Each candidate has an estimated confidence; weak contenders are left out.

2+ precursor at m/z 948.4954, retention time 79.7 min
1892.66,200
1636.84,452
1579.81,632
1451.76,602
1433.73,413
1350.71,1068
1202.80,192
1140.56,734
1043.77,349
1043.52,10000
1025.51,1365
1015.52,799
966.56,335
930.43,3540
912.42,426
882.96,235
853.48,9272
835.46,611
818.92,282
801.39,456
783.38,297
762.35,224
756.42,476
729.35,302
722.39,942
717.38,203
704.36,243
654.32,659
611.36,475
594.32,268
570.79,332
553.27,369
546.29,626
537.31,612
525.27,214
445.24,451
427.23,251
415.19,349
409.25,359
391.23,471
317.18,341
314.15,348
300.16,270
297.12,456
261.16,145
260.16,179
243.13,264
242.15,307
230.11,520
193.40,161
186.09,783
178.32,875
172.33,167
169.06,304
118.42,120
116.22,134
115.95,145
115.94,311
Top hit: SVQTHTFELPPLTQGQL
Certainty: very high, 99%
Next best: none
Mods: none
Theoretical neutral mass: 1894.9789 Da
Explained intensity: 85%
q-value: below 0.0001
Observed mass: 1894.976 Da
Fragment matches: 186.09: internal QG; 230.11: internal QT; 242.15: y2-H2O; 243.13: y2-NH3; 260.16: y2; 300.16: y3-NH3; 314.15: internal QGQ; 317.18: y3; 415.19: internal TQGQ; 427.23: y4-H2O; 445.24: y4; 537.31: internal PPLTQ; 546.29: y5; 553.27: b5; 570.79: b10^2+; 654.32: b6; 717.38: b13-H2O^2+; 756.42: y7; 783.38: b7-H2O; 801.39: b7; 818.92: b15^2+; 835.46: y8-H2O; 853.48: y8; 882.96: b16^2+; 912.42: b8-H2O; 930.43: b8; 966.56: y9; 1015.52: a9; 1025.51: b9-H2O; 1043.52: b9; 1140.56: b10; 1350.71: b12; 1433.73: b13-H2O; 1451.76: b13; 1579.81: b14; 1636.84: b15

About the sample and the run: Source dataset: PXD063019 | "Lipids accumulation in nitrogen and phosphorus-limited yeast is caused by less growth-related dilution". The study's record names Yarrowia lipolytica and Rhodotorula toruloides. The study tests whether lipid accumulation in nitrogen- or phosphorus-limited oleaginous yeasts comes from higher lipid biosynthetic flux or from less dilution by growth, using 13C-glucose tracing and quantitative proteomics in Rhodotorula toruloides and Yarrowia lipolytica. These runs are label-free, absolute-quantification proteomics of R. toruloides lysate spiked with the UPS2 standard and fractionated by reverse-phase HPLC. Experimental condition: strain: IFO0880; material: cells; method: label-free data-dependent acquisition, Orbitrap Fusion Lumos. The proteins underwent trypsin digestion. Fragmentation type: HCD.